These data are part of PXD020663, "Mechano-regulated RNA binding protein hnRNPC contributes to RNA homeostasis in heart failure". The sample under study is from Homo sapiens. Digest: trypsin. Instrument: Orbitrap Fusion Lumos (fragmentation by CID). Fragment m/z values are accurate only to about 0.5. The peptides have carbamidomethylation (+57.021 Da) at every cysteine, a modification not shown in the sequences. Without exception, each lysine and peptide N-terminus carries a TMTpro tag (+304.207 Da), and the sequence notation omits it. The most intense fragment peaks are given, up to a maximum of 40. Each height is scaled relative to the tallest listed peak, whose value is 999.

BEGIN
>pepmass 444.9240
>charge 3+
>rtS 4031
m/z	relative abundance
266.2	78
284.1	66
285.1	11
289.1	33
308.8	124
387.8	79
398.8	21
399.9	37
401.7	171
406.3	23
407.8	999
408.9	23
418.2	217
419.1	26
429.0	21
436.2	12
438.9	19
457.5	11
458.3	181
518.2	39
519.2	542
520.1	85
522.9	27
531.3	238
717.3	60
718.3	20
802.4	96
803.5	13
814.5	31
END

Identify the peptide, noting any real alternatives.
TIPWLENR
Confidence: near certain

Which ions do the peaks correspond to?
289.1 -> y(2); 418.2 -> y(3); 531.3 -> y(4); 266.2 -> y(4)++; 717.3 -> y(5); 814.5 -> y(6); 407.8 -> y(6)++; 406.3 -> b(1); 519.2 -> b(2); 308.8 -> b(3)++; 802.4 -> b(4); 401.7 -> b(4)++; 458.3 -> b(5)++; 522.9 -> b(6)++; 398.8 -> y(6)-H2O++; 419.1 -> y(3) M+1; 520.1 -> b(2) M+1; 718.3 -> y(5) M+1; 803.5 -> b(4) M+1